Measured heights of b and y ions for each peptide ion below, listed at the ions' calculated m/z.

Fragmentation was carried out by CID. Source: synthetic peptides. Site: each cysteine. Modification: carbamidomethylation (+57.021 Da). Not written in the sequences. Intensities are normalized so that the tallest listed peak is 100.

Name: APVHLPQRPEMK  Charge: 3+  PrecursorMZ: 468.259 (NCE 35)
147.113	6	y1
169.097	9	b2
203.116	1	b4^2
268.166	4	b3
278.153	27	y2
308.184	1	b6^2
330.679	1	y5^2
372.214	3	b7^2
394.708	8	y6^2
405.224	7	b4
407.196	6	y3
443.234	11	y7^2
450.264	39	b8^2
498.791	3	b9^2
499.776	15	y8^2
504.249	4	y4
518.309	8	b5
563.312	100	b10^2
568.306	24	y9^2
615.361	9	b6
617.840	52	y10^2
628.832	13	b11^2
660.350	3	y5
666.366	15	y11^2
743.420	1	b7
788.408	2	y6
885.461	7	y7
899.521	1	b8
998.545	1	y8
1125.616	1	b10

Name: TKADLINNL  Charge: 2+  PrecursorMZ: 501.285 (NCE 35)
208.611	1	b4^2
230.150	15	b2
246.145	11	y2
301.187	2	b3
321.695	1	b6^2
360.188	62	y3
378.716	1	b7^2
416.214	16	b4
435.738	24	b8^2
473.272	32	y4
529.298	28	b5
586.356	11	y5
642.382	100	b6
701.383	3	y6
756.425	22	b7
772.420	24	y7
870.468	17	b8
900.515	1	y8

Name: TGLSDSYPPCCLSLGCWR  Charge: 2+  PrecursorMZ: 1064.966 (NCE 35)
359.193	1	b4
361.198	1	y2
474.219	2	b5
521.229	3	y3
561.251	2	b6
578.250	7	y4
606.260	1	y9^2
654.786	1	y10^2
691.334	5	y5
703.312	17	y11^2
724.315	10	b7
778.366	9	y6
784.844	2	y12^2
821.368	2	b8
828.360	1	y13^2
885.873	2	y14^2
891.451	4	y7
918.420	6	b9
929.389	3	y15^2
985.932	2	y16^2
1014.442	2	y17^2
1051.481	4	y8
1078.451	1	b10
1211.512	2	y9
1238.482	1	b11
1308.565	6	y10
1351.566	3	b12
1405.617	100	y11
1438.598	2	b13
1551.682	3	b14
1568.681	5	y12
1608.703	1	b15
1655.713	2	y13
1768.734	1	b16
1770.740	1	y14
1857.772	1	y15
1954.813	1	b17

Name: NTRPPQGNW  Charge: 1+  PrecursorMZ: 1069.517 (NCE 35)
319.140	1	y2
372.199	9	b3
469.252	2	b4
504.220	1	y4
566.305	2	b5
601.273	9	y5
694.363	5	b6
698.326	100	y6
751.385	3	b7
854.427	4	y7
865.427	24	b8
955.474	5	y8